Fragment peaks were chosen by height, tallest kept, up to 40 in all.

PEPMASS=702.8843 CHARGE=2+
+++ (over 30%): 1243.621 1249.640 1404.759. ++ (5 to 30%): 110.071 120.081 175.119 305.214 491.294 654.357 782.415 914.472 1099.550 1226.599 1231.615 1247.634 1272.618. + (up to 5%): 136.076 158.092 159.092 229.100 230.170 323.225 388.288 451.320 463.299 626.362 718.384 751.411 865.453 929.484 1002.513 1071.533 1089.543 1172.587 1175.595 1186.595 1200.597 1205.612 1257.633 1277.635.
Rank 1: [+304.2071]-WYQFTSLR
Confidence: 99%
Not ruled out: none
Chemical formula: C61[13C]7H98N14[15N]2O16; Share of listed intensity explained: 34%; Backbone bonds with an ion: 5 of 7; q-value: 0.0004; Source protein: Kinesin-like protein KIF1A (Kif1a, F1M4A4); Location: 725-732; Organism: Rattus norvegicus; Observed mass: 1403.754 Da; Order taken from the database: T5-L7
Ion assignments:
mz,ion
120.081,immonium F
136.076,immonium Y
158.092,y1-NH3
159.092,immonium W
175.119,y1
305.214,cleaved tag
463.299,a1
491.294,b1
626.362,a2
654.357,b2
751.411,y6
782.415,b3
914.472,y7
929.484,b4
1099.550,b6-H2O
1404.759,p

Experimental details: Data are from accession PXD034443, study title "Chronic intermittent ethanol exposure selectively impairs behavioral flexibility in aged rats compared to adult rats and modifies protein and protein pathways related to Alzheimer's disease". The sample was sourced from Rattus norvegicus. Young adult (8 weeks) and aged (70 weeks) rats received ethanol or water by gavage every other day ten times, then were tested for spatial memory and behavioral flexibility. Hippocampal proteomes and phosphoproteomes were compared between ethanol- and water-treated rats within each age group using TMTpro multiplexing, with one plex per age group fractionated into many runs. Sample details: material: hippocampus; time: young adult (8 weeks old at start); tmt mix: ethanol gavage and water gavage rats; fraction: 19. The peptides result from digestion with trypsin. Run on Q Exactive HF.